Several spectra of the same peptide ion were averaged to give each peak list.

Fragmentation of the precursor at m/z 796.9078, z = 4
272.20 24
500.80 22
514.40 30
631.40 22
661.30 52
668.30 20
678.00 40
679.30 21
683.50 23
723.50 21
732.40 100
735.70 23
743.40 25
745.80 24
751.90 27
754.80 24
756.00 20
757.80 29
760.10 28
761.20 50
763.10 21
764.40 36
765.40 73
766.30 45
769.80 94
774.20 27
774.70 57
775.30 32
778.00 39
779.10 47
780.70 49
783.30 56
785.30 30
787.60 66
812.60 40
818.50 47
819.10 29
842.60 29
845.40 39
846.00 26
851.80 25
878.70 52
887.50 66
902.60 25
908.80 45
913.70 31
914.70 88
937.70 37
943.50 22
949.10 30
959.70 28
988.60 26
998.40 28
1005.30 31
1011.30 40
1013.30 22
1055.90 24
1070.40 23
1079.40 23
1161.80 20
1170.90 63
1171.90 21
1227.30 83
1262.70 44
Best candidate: TTQIPQFVLYDELPHLTNTQIAC(cam)TQPR
Match confidence: 90%
Alternative assignments: nothing close
PTMs: carbamidomethylation on C23; Molecular formula: C141H222N38O44S; Calculated monoisotopic mass: 3183.6023 Da; Matched intensity: 28%; Backbone bonds with an ion: 8 of 26; Protein match: Probable pre-mRNA-splicing factor ATP-dependent RNA helicase prp43 (prp43, O42945); Location: 105-131; Order taken from the database: T1-I4, P5-L9, Y10-L13, P14-N18, T19-Q20, C23-Q25, P26-R27
What each peak is: 272.20 y2; 661.30 y5; 732.40 y6; 774.70 b13^2; 819.10 y14^2; 845.40 y7; 914.70 y23^3; 988.60 y17-H2O^2; 1055.90 b18^2; 1079.40 y18^2; 1161.80 b20-H2O^2; 1170.90 b20^2; 1227.30 b21^2; 1262.70 b22^2

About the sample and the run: The sample under study is from Schizosaccharomyces pombe. The experiment used CID for fragmentation. Fragment m/z values are accurate only to about 0.5.